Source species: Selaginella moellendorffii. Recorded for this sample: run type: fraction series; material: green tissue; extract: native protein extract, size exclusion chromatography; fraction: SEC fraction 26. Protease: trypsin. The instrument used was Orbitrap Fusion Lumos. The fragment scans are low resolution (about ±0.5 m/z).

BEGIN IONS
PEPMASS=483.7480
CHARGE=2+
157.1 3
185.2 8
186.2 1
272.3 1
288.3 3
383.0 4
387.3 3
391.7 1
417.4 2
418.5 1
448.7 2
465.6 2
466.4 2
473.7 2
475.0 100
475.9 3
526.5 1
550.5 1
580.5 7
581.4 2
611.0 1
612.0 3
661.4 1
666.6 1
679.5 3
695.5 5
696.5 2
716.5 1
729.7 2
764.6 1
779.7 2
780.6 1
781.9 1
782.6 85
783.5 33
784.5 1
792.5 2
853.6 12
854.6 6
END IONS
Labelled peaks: 288.3: y2; 417.4: y3; 580.5: y4; 695.5: y5; 782.6: y6; 853.6: y7; 185.2: b2; 387.3: b4; 679.5: b6; 792.5: b7; 383.0: y6-H2O^2+; 475.0: prec-H2O^2+; 581.4: y4 iso1; 696.5: y5 iso1; 783.5: y6 iso1; 854.6: y7 iso1
Sequences that fit: {"IASDYEIR": "very strong"}
Modified residues: none
Precursor error: -0.4 ppm
Share of listed intensity explained: 88%
Bond coverage: 7 of 7
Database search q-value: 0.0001
From protein: Protein disulfide-isomerase (SELMODRAFT_142613, D8R0G0)
Species: Selaginella moellendorffii
Order taken from the database: none